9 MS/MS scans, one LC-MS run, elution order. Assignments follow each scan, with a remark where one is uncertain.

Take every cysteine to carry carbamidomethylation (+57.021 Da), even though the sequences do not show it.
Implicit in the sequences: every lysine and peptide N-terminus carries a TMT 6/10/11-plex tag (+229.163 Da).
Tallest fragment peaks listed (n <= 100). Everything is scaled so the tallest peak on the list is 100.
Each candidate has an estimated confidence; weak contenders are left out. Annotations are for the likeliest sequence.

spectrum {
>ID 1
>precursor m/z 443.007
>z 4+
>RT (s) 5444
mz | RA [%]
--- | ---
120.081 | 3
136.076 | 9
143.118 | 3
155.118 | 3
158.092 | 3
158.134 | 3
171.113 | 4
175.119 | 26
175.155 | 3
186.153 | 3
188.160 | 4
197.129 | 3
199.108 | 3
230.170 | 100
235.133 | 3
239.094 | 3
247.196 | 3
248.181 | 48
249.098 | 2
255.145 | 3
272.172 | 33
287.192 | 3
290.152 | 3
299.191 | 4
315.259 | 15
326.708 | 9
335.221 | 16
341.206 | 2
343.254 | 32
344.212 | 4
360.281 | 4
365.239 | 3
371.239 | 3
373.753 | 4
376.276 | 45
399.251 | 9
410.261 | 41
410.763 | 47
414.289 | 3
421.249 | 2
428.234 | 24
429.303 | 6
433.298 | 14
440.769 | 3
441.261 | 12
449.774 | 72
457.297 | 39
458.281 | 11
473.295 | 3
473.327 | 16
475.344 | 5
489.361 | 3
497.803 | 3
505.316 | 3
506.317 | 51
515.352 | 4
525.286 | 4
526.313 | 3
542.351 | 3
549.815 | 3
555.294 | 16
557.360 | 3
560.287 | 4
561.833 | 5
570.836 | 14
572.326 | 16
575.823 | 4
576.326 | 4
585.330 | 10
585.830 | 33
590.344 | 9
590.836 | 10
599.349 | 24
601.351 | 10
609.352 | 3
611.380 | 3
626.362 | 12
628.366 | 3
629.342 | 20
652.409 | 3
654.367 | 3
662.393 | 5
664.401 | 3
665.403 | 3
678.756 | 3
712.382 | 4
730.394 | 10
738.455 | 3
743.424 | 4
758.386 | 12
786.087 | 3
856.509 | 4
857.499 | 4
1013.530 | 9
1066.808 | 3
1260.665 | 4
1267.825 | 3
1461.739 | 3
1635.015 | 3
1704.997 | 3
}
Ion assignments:
m/z 376.276: y1
m/z 335.221: y3++
m/z 399.251: y4++
m/z 449.774: y5++
m/z 506.317: y6++
m/z 570.836: y7++
m/z 599.349: y8++
m/z 343.254: b1
m/z 457.297: b2
m/z 572.326: b3
m/z 629.342: b4
m/z 758.386: b5
m/z 515.352: y2-NH3
m/z 652.409: y3-NH3
m/z 326.708: y3-NH3++
m/z 440.769: y5-H2O++
m/z 441.261: y5-NH3++
m/z 497.803: y6-NH3++
m/z 561.833: y7-H2O++
m/z 590.344: y8-H2O++
m/z 590.836: y8-NH3++
m/z 555.294: b3-NH3
m/z 315.259: a1
m/z 429.303: a2
m/z 601.351: a4
m/z 730.394: a5
m/z 230.170: whole tag
Top hit: LNN[+0.9840]GEITQHRK 90%; LN[+0.9840]NGEITQHRK 5%
Formula: C70[13C]8H131N21[15N]2O23; Neutral mass: 1767.999 Da

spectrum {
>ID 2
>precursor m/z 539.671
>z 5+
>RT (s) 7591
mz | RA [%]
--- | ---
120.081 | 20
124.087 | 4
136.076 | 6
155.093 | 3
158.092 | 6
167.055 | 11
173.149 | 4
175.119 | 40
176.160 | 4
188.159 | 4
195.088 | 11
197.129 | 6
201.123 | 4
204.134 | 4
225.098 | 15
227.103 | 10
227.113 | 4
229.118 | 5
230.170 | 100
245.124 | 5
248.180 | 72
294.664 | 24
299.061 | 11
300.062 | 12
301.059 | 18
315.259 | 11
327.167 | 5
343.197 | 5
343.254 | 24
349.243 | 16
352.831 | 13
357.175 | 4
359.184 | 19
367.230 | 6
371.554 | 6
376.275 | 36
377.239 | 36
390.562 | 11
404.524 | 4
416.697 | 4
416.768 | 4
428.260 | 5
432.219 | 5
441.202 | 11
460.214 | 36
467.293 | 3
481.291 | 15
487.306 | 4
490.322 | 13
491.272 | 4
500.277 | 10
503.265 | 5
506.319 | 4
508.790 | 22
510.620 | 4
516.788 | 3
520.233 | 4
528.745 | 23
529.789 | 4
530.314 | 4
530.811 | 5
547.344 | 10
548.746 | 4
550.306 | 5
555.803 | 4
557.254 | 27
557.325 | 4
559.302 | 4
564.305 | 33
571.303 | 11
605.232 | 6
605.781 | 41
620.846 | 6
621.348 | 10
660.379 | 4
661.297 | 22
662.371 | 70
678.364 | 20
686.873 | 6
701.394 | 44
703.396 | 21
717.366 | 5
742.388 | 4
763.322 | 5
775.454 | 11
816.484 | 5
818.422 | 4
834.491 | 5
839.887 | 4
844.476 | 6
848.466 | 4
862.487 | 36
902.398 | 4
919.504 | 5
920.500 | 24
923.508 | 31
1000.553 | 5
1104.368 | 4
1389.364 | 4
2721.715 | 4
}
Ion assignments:
m/z 175.119: y1
m/z 294.664: y4++
m/z 717.366: y5
m/z 359.184: y5++
m/z 416.697: y6++
m/z 460.214: y7++
m/z 528.745: y8++
m/z 352.831: y8+++
m/z 557.254: y9++
m/z 605.781: y10++
m/z 343.254: b1
m/z 490.322: b2
m/z 547.344: b3
m/z 662.371: b4
m/z 775.454: b5
m/z 862.487: b6
m/z 500.277: b7++
m/z 564.305: b8++
m/z 620.846: b9++
m/z 678.364: b10++
m/z 742.388: b11++
m/z 158.092: y1-NH3
m/z 902.398: y7-NH3
m/z 520.233: y8-NH3++
m/z 548.746: y9-NH3++
m/z 661.297: y11-NH3++
m/z 844.476: b6-H2O
m/z 491.272: b7-H2O++
m/z 315.259: a1
m/z 834.491: a6
m/z 195.088: int(GH)
m/z 201.123: int(LS)
m/z 225.098: int(SH)
m/z 229.118: int(DL)
m/z 357.175: int(QLD)
m/z 120.081: F immonium
m/z 230.170: whole tag
m/z 621.348: b9++ isotope
Top hit: IFGDLSHQLDQPGHSDEQRER with an M+1 precursor 98%
Formula: C111[13C]4H178N35[15N]O39; Neutral mass: 2693.319 Da (M+1 peak)

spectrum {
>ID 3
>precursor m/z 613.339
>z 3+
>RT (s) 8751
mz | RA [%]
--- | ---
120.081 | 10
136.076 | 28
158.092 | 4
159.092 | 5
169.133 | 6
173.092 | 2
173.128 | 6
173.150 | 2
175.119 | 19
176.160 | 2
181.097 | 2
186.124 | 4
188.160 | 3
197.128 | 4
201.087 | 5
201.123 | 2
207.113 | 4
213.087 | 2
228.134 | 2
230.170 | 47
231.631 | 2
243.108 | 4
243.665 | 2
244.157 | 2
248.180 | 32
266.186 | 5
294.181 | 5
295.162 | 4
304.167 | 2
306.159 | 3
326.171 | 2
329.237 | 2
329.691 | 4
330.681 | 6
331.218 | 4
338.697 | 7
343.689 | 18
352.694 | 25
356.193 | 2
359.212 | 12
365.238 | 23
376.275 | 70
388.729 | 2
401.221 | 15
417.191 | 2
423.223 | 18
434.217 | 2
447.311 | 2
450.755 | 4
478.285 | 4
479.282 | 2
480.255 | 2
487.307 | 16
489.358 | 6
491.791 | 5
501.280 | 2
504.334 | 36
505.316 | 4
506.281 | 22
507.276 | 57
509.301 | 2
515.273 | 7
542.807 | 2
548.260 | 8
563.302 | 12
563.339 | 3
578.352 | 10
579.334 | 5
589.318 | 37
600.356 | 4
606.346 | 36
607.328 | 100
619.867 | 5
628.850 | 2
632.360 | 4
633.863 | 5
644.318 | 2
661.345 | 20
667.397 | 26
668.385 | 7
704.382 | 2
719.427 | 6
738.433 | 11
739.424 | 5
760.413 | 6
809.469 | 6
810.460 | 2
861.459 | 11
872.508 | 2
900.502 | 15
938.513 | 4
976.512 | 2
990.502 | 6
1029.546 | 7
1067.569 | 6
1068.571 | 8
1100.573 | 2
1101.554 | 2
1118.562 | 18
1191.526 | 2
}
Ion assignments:
m/z 376.275: y1
m/z 504.334: y2
m/z 667.397: y3
m/z 738.433: y4
m/z 809.469: y5
m/z 938.513: y6
m/z 359.212: b1
m/z 506.281: b2
m/z 607.328: b3
m/z 704.382: b4
m/z 900.502: b6
m/z 1029.546: b7
m/z 1100.573: b8
m/z 487.307: y2-NH3
m/z 244.157: y2-NH3++
m/z 589.318: b3-H2O
m/z 331.218: a1
m/z 478.285: a2
m/z 579.334: a3
m/z 872.508: a6
m/z 169.133: int(PV-CO)
m/z 173.092: int(Q[+0.9840]A-CO)
m/z 197.128: int(PV)
m/z 201.087: int(Q[+0.9840]A)
m/z 294.181: int(PPV)
m/z 326.171: int(PVQ[+0.9840])
m/z 423.223: int(PPVQ[+0.9840])
m/z 120.081: F immonium
m/z 136.076: Y immonium
m/z 230.170: whole tag
Top hit: EFTPPVQ[+0.9840]AAYQK 99%
Formula: C80[13C]8H134N16[15N]2O24; Neutral mass: 1836.995 Da

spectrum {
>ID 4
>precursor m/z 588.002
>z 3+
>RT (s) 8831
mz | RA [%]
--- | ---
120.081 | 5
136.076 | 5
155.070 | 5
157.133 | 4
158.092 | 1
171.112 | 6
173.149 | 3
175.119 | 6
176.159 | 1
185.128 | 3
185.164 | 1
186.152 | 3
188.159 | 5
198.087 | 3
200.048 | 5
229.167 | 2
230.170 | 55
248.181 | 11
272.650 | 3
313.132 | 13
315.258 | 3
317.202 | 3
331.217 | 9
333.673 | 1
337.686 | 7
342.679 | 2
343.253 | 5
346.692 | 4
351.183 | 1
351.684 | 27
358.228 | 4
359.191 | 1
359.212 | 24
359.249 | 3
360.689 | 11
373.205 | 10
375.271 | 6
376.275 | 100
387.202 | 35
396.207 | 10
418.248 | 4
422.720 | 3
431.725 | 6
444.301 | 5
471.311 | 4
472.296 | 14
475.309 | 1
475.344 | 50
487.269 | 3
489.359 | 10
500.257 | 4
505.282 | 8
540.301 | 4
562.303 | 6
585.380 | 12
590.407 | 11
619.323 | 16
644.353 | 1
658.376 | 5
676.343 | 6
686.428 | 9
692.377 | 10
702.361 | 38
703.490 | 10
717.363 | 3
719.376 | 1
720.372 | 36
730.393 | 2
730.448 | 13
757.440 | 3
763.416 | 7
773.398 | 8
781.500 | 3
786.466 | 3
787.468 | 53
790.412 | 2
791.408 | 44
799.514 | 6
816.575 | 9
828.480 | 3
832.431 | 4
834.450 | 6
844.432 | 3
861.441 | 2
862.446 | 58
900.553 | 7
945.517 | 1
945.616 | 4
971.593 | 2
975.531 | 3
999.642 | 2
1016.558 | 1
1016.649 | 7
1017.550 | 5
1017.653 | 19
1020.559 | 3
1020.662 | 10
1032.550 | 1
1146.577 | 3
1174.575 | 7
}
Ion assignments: nothing assigned
Top hit: none found
Neutral mass: 1760.984 Da

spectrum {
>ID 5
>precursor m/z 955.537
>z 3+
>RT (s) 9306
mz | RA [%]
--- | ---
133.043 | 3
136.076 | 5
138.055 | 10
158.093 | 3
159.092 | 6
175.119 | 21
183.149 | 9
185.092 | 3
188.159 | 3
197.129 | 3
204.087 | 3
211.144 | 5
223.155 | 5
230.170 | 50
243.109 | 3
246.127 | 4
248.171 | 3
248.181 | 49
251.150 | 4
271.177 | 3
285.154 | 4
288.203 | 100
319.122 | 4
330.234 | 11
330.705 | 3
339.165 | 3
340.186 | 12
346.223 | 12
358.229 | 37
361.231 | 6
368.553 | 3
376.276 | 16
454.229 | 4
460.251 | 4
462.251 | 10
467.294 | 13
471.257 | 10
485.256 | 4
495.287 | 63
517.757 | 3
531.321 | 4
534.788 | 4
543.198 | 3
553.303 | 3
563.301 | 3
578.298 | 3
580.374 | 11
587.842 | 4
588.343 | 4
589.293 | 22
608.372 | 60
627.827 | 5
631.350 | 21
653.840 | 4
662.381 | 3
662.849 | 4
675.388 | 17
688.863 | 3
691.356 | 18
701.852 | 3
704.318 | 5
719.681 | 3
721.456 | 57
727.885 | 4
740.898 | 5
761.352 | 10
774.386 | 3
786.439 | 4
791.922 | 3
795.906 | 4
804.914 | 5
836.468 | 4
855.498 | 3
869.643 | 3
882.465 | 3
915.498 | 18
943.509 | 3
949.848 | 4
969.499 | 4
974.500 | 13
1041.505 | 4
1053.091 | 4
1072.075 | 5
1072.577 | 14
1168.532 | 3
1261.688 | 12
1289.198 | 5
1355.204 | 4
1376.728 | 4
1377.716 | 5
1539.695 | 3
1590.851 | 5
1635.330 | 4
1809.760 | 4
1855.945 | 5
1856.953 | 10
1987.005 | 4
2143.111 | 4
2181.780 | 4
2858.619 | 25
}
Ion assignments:
m/z 175.119: y1
m/z 288.203: y2
m/z 460.251: y4
m/z 589.293: y5
m/z 704.318: y6
m/z 1261.688: y9
m/z 631.350: y9++
m/z 1376.728: y10
m/z 688.863: y10++
m/z 1590.851: y12
m/z 1072.075: y17++
m/z 358.229: b1
m/z 495.287: b2
m/z 608.372: b3
m/z 721.456: b4
m/z 361.231: b4++
m/z 587.842: b8++
m/z 158.093: y1-NH3
m/z 271.177: y2-NH3
m/z 836.468: b13-H2O++
m/z 330.234: a1
m/z 467.294: a2
m/z 580.374: a3
m/z 183.149: int(IP-CO)
m/z 211.144: int(IP)
m/z 223.155: int(HI-CO)
m/z 251.150: int(HI)
m/z 340.186: int(PLE)
m/z 454.229: int(PLEN)
m/z 230.170: whole tag
m/z 588.343: b8++ isotope
m/z 1072.577: y17++ isotope
Top hit: QHIIPLENVTIDSIKDEGDLR with an M+1 precursor 98%
Formula: C120[13C]8H213N31[15N]2O40; Neutral mass: 2863.589 Da (M+1 peak)

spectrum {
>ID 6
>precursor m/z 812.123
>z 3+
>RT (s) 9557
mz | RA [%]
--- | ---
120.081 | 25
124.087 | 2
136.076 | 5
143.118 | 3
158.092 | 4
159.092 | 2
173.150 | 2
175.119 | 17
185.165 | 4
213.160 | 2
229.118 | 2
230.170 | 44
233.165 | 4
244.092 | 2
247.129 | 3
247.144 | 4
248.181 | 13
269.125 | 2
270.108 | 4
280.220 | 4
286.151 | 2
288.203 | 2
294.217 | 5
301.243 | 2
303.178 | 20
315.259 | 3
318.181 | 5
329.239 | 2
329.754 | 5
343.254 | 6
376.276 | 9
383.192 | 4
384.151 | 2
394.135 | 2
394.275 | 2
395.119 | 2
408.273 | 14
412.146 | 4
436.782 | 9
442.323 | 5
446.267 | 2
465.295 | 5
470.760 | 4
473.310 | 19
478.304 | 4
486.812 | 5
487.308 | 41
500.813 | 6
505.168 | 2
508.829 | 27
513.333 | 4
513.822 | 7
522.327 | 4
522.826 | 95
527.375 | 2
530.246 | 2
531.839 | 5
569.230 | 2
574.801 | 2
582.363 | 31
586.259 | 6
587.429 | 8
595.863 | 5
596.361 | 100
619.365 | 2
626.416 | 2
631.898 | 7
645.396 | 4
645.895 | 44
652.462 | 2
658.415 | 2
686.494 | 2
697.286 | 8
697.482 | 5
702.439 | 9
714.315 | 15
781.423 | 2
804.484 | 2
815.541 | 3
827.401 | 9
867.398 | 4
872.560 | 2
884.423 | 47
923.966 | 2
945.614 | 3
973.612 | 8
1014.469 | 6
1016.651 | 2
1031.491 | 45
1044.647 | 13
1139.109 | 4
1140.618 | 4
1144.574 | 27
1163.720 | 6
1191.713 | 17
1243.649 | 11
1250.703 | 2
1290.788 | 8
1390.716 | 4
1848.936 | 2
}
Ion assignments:
m/z 175.119: y1
m/z 303.178: y2
m/z 586.259: y5
m/z 714.315: y6
m/z 827.401: y7
m/z 884.423: y8
m/z 1031.491: y9
m/z 1144.574: y10
m/z 1243.649: y11
m/z 1390.716: y12
m/z 587.429: b1
m/z 294.217: b1++
m/z 686.494: b2
m/z 815.541: b3
m/z 408.273: b3++
m/z 872.560: b4
m/z 436.782: b4++
m/z 973.612: b5
m/z 487.308: b5++
m/z 1044.647: b6
m/z 522.826: b6++
m/z 1191.713: b7
m/z 596.361: b7++
m/z 1290.788: b8
m/z 645.895: b8++
m/z 702.439: b9++
m/z 804.484: b11++
m/z 158.092: y1-NH3
m/z 286.151: y2-NH3
m/z 569.230: y5-NH3
m/z 697.286: y6-NH3
m/z 867.398: y8-NH3
m/z 1014.469: y9-NH3
m/z 478.304: b5-H2O++
m/z 513.822: b6-H2O++
m/z 945.614: a5
m/z 1016.651: a6
m/z 1163.720: a7
m/z 185.165: int(VI-CO)
m/z 213.160: int(VI)
m/z 229.118: int(VE)
m/z 247.144: int(FV)
m/z 318.181: int(AFV)
m/z 412.146: int(QD[-18.0106]GE)
m/z 120.081: F immonium
m/z 230.170: whole tag
Top hit: KVEGTAFVIFGIQD[-18.0106]GEQR 50%; KVEGTAFVIFGIQDGE[-18.0106]QR 35%
Neutral mass: 2433.347 Da

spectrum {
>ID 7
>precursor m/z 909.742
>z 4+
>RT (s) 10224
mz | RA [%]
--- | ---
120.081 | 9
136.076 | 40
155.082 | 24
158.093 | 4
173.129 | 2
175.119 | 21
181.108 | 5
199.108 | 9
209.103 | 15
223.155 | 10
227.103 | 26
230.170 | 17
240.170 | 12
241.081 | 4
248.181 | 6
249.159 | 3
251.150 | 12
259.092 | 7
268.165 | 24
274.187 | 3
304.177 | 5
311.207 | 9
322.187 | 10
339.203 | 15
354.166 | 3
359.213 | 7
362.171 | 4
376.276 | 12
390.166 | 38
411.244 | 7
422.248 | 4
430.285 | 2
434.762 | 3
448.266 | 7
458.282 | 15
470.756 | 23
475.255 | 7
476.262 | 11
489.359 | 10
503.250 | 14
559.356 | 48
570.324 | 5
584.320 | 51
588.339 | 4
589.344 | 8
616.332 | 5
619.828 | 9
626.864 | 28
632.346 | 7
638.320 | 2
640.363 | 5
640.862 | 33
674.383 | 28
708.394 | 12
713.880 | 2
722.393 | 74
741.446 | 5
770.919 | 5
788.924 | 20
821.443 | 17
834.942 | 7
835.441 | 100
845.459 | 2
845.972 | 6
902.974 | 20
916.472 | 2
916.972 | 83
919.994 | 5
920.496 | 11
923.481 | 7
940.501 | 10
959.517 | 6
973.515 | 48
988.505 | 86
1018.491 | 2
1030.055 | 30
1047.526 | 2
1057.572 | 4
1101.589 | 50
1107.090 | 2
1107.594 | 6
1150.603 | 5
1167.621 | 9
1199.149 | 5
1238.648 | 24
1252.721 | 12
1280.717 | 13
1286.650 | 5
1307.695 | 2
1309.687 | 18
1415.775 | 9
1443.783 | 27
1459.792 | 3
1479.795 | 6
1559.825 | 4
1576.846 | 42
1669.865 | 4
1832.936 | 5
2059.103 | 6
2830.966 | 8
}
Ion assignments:
m/z 175.119: y1
m/z 274.187: y2
m/z 559.356: y5
m/z 674.383: y6
m/z 988.505: y9
m/z 1101.589: y10
m/z 1238.648: y11
m/z 619.828: y11++
m/z 1309.687: y12
m/z 1479.795: y14
m/z 1576.846: y15
m/z 788.924: y15++
m/z 359.213: b1
m/z 458.282: b2
m/z 940.501: b6
m/z 470.756: b6++
m/z 584.320: b8++
m/z 1280.717: b9
m/z 640.862: b9++
m/z 1443.783: b10
m/z 722.393: b10++
m/z 770.919: b11++
m/z 1669.865: b12
m/z 835.441: b12++
m/z 1832.936: b13
m/z 916.972: b13++
m/z 973.515: b14++
m/z 2059.103: b15
m/z 1030.055: b15++
m/z 1107.090: b17++
m/z 1199.149: b19++
m/z 158.093: y1-NH3
m/z 1559.825: y15-NH3
m/z 923.481: b6-NH3
m/z 1150.603: b8-NH3
m/z 632.346: b9-NH3++
m/z 713.880: b10-NH3++
m/z 430.285: a2
m/z 1252.721: a9
m/z 1415.775: a10
m/z 155.082: int(PG)
m/z 181.108: int(AH-CO)
m/z 199.108: int(PE-CO)
m/z 209.103: int(AH)
m/z 223.155: int(HL-CO)
m/z 227.103: int(PE)
m/z 251.150: int(HL)
m/z 268.165: int(LPG)
m/z 322.187: int(IAH)
m/z 339.203: int(PGIA)
m/z 390.166: int(YPE)
m/z 476.262: int(PGIAH)
m/z 503.250: int(IYPE)
m/z 589.344: int(PGIAHL)
m/z 616.332: int(PEYIL)
m/z 136.076: Y immonium
m/z 230.170: whole tag
m/z 1107.594: b17++ isotope
Top hit: EVPRNDINIYPEYILPGIAHLAQDDATIVR with an M+1 precursor 99%
Formula: C161[13C]4H261N42[15N]O49; Neutral mass: 3634.939 Da (M+1 peak)

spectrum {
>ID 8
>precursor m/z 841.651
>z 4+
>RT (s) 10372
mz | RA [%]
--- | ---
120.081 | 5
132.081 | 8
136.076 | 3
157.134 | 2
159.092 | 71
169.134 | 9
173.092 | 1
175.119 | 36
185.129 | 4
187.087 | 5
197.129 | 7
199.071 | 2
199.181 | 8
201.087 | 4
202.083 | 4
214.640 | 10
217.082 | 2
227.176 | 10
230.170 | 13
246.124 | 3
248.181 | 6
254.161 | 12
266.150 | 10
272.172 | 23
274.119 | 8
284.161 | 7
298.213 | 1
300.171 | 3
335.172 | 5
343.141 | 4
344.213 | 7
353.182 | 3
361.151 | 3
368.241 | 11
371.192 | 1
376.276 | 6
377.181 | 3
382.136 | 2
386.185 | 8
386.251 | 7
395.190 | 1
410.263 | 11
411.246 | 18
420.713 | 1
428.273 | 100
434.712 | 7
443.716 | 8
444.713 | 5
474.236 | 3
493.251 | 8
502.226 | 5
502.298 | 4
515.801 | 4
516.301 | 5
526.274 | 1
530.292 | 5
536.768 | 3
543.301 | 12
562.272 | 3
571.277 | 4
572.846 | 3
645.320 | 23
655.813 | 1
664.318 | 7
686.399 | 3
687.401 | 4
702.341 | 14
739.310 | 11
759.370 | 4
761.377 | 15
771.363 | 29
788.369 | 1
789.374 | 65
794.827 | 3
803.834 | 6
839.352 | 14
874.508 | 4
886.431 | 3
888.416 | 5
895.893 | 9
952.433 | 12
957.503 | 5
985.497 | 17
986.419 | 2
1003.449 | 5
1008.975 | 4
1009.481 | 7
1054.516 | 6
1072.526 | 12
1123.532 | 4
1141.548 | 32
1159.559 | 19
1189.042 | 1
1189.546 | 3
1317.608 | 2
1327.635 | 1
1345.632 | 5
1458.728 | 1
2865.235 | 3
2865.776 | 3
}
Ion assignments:
m/z 175.119: y1
m/z 428.273: y3
m/z 214.640: y3++
m/z 543.301: y4
m/z 759.370: y6
m/z 888.416: y7
m/z 444.713: y7++
m/z 1003.449: y8
m/z 502.226: y8++
m/z 739.310: y13++
m/z 803.834: y14++
m/z 839.352: y15++
m/z 895.893: y16++
m/z 952.433: y17++
m/z 1008.975: y18++
m/z 1189.042: y21++
m/z 344.213: b1
m/z 530.292: b2
m/z 645.320: b3
m/z 702.341: b4
m/z 789.374: b5
m/z 886.431: b6
m/z 985.497: b7
m/z 1072.526: b8
m/z 1159.559: b9
m/z 1345.632: b10
m/z 1458.728: b11
m/z 410.263: y3-H2O
m/z 411.246: y3-NH3
m/z 526.274: y4-NH3
m/z 986.419: y8-NH3
m/z 794.827: y14-H2O++
m/z 771.363: b5-H2O
m/z 1054.516: b8-H2O
m/z 1141.548: b9-H2O
m/z 1327.635: b10-H2O
m/z 502.298: a2
m/z 761.377: a5
m/z 957.503: a7
m/z 157.134: int(LA-CO)
m/z 169.134: int(PV-CO)
m/z 173.092: int(AE-CO)
m/z 185.129: int(LA)
m/z 197.129: int(PV)
m/z 199.071: int(ES-H2O)
m/z 199.181: int(IL-CO)
m/z 201.087: int(AE)
m/z 202.083: int(SN)
m/z 217.082: int(ES)
m/z 227.176: int(IL)
m/z 246.124: int(SW-CO)
m/z 254.161: int(PR)
m/z 266.150: int(SPV-H2O)
m/z 274.119: int(SW)
m/z 284.161: int(SPV)
m/z 298.213: int(LLA)
m/z 300.171: int(WI)
m/z 343.141: int(SSW-H2O)
m/z 361.151: int(SSW)
m/z 371.192: int(SPVS)
m/z 474.236: int(SSWI)
m/z 159.092: W immonium
m/z 230.170: whole tag
m/z 1009.481: y18++ isotope
m/z 1189.546: y21++ isotope
Top hit: NWDGSPVSSWILLAESNSADDETDDPRR with an M+2 precursor 99%
Formula: C140[13C]4H218N39[15N]O53; Neutral mass: 3362.575 Da (M+2 peak)

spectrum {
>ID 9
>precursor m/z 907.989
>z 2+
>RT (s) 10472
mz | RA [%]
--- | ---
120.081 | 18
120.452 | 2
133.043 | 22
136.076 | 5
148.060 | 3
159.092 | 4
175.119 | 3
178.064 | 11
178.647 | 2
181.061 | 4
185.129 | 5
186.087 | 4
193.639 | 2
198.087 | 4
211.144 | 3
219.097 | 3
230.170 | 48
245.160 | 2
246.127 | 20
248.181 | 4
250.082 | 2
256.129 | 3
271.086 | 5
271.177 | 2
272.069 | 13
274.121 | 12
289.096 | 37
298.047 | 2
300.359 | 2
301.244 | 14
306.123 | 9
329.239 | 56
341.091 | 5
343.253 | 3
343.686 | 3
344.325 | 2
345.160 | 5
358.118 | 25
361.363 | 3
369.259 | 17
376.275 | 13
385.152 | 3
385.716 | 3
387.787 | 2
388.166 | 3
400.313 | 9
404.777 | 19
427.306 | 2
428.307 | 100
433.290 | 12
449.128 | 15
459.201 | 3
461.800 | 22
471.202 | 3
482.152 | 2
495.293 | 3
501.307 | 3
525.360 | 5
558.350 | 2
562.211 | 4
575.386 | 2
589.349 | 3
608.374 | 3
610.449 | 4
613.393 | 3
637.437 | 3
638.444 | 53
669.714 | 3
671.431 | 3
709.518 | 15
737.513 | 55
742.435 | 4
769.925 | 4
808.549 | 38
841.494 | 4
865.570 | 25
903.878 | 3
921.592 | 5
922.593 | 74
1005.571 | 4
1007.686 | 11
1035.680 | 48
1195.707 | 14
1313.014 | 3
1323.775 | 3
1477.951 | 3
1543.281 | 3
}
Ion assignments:
m/z 148.060: y1
m/z 219.097: y2
m/z 329.239: b1
m/z 428.307: b2
m/z 525.360: b3
m/z 638.444: b4
m/z 737.513: b5
m/z 808.549: b6
m/z 865.570: b7
m/z 922.593: b8
m/z 1035.680: b9
m/z 1195.707: b10
m/z 1323.775: b11
m/z 301.244: a1
m/z 400.313: a2
m/z 610.449: a4
m/z 709.518: a5
m/z 1007.686: a9
m/z 185.129: int(LA)
m/z 186.087: int(AGG)
m/z 211.144: int(PL)
m/z 246.127: int(IC-CO)
m/z 274.121: int(IC)
m/z 289.096: int(CQ)
m/z 345.160: int(CLA)
m/z 388.166: int(GGIC)
m/z 449.128: int(CQC)
m/z 459.201: int(GICQ)
m/z 495.293: int(PLVAGG)
m/z 562.211: int(ICQC)
m/z 133.043: C(cam) immonium
m/z 230.170: whole tag
Top hit: VVPLVAGGICQCLAE 99%
Formula: C76[13C]4H136N19[15N]O23S2; Neutral mass: 1813.963 Da; Termini: one end was not made by the enzyme

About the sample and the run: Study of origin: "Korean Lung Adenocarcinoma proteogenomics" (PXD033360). The sample is from Homo sapiens. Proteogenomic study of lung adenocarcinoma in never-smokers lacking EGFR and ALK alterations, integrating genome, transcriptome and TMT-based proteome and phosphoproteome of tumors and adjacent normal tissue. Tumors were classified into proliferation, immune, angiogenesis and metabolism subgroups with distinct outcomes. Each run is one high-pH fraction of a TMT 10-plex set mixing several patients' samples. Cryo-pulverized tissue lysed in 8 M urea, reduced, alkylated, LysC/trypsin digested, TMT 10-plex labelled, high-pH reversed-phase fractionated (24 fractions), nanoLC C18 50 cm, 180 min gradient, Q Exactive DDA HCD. For digestion, trypsin was used. For these measurements the instrument was Q Exactive and fragmentation was done by HCD.